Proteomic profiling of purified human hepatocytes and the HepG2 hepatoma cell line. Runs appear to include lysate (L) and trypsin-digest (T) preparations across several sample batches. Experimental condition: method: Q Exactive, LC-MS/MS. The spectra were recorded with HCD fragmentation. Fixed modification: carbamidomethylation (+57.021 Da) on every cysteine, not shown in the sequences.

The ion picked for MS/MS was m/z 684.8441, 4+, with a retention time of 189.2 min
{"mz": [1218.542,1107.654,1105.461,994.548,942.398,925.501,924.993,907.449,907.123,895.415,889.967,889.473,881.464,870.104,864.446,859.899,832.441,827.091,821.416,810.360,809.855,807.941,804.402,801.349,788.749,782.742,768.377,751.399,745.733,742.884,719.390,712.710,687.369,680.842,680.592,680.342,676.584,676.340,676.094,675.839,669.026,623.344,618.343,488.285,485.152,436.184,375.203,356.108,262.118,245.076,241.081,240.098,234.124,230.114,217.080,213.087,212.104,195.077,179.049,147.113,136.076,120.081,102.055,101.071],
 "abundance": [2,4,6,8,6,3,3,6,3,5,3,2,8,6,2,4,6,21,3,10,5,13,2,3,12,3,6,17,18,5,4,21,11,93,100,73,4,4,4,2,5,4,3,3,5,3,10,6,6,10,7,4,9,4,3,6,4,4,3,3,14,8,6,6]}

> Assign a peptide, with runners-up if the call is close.
QEDEVMRAYLQQLRQETGLRLC
How sure: 0.99

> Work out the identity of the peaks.
680.59 prec-17(4+)
680.84 prec-17(4+) isotope
680.34 prec-18(4+)
827.09 y20(3+)
712.71 y17(3+)
745.73 y18(3+)
751.40 y12(2+)
136.08 Imm-Y
807.94 y13(2+)
788.75 y19(3+)
687.37 y11(2+)
245.08 internal ED
241.08 b2-17
870.10 y21(3+)
101.07 a1
356.11 b3-17
102.06 Imm-E
942.40 b8-17
1105.46 b9-17
669.03 y16(3+)
742.88 y12-17(2+)
485.15 b4-17
623.34 y10(2+)
240.10 b2-18
719.39 y6
230.11 a2
925.50 y15(2+) isotope
889.97 y14(2+) isotope
618.34 y5
217.08 internal ED-28
436.18 b7-17(2+)
179.05 y1
924.99 y15(2+)
889.47 y14(2+)
1218.54 b10-17

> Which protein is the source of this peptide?
Actin-related protein 2/3 complex subunit 3 (ARPC3, O15145), residues 124 to 145.

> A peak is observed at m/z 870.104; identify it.
It is y21(3+) at m/z 870.104: the last 21 residues (EDEVMRAYLQQLRQETGLRLC), charge 3+.